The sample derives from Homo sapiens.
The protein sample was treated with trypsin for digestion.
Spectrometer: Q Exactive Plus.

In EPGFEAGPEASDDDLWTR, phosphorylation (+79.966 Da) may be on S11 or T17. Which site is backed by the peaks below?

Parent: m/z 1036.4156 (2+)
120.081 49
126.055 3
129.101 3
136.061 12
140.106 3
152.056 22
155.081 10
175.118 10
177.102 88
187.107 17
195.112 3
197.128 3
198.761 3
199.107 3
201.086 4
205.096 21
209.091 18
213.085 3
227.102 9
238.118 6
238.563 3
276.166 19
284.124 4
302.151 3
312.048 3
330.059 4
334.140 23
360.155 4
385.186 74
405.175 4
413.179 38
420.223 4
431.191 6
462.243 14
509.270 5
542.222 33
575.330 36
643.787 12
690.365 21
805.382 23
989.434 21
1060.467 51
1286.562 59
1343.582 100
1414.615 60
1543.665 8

The modified residue is S11: EPGFEAGPEAS(ph)DDDLWTR. Evidence: y(4) at 575.330, y(5) at 690.365 and y(6) at 805.382. Fits S11. Does not fit T17.

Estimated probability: 99%
Fragment ions:
120.08  Imm-F
155.08  PG internal
175.12  y(1)
177.10  GF-CO internal
199.11  a(2)
201.09  EA internal
205.10  GF internal
209.09  b(2)-H2O
227.10  b(2)
276.17  y(2)
284.12  b(3)
302.15  PGF internal
334.14  GFE internal
405.18  GFEA internal
413.18  b(4)-H2O
431.19  b(4)
462.24  y(3)
542.22  b(5)-H2O
575.33  y(4)
643.79  y(11)-H3PO4++
690.37  y(5)
805.38  y(6)
989.43  y(8)-H3PO4
1060.47  y(9)-H3PO4
1286.56  y(11)-H3PO4
1343.58  y(12)-H3PO4
1414.62  y(13)-H3PO4
1543.67  y(14)-H3PO4